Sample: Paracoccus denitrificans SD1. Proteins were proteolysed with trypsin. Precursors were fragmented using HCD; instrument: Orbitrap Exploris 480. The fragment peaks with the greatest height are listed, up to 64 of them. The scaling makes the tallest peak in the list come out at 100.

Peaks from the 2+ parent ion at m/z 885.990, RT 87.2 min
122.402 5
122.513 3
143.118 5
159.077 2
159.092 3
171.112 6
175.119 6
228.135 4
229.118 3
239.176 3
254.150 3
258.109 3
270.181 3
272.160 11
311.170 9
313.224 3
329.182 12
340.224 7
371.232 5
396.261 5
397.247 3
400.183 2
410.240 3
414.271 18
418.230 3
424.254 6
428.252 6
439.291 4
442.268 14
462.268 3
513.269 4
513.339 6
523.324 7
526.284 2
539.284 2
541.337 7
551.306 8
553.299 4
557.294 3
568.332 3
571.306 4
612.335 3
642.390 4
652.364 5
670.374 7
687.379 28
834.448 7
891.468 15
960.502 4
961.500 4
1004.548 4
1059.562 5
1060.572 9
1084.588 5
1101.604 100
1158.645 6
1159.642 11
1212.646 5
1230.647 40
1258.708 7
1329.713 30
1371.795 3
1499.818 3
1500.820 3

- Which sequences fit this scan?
  GLTGLVEPLGFPQSSLR
Estimated probability: 99%

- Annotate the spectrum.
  {"a2": 143.118, "internal TG": 159.077, "b2": 171.112, "y1": 175.119, "internal VE": 229.118, "b3-H2O": 254.150, "internal GLV": 270.181, "b3": 272.160, "b4-H2O": 311.170, "b4": 329.182, "internal TGLV": 371.232, "a5": 414.271, "b5-H2O": 424.254, "b5": 442.268, "y4": 462.268, "a6": 513.339, "b6-H2O": 523.324, "b6": 541.337, "y10^2+": 551.306, "b7-H2O": 652.364, "b7": 670.374, "y6": 687.379, "y7": 834.448, "y8": 891.468, "y9": 1004.548, "y10": 1101.604, "y11-H2O": 1212.646, "y11": 1230.647, "y12": 1329.713, "y14": 1499.818, "y14 13C": 1500.820}
Probable co-eluting peptide: AAAGELVVVDSLNIAEAK (2+), giving b5 400.183, y4 418.230, b6 513.269, b7 612.335, y9 960.502, y10 1059.562